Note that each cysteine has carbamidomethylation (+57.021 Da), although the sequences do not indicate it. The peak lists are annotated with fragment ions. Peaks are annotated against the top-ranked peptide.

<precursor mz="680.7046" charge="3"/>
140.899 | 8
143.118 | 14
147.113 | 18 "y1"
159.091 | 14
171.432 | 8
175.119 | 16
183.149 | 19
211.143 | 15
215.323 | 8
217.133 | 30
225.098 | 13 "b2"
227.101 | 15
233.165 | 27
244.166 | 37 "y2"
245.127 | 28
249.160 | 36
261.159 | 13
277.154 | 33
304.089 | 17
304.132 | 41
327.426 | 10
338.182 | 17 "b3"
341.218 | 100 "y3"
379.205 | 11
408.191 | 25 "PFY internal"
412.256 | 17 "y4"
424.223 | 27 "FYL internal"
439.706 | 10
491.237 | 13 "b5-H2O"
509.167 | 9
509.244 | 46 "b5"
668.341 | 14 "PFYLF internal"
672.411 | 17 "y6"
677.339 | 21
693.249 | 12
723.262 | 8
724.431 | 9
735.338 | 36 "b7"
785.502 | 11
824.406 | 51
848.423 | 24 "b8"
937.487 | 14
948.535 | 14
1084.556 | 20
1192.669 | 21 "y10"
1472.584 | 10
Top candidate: SHLGNPELPFYLFIAPPK [99%]
Molecular formula: C100H146N22O24
Mass error: +1.9 ppm
Matched intensity: 43%
Bonds covered: 10 of 17
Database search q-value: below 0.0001
Source protein: Tether containing UBX domain for GLUT4 (ASPSCR1, A5PK76)
Organism: Bos taurus
Order not fixed by the main ion series: S1-H2, G4-N5, P6-E7, P9-L12, F13-I14

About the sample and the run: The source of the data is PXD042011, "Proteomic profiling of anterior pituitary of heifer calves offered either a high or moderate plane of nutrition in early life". The sample was prepared from Bos taurus. Recorded for this sample: material: anterior pituitary; time: 21 weeks of age. The protease used was trypsin. MS instrument: Q Exactive HF | fragmentation: HCD.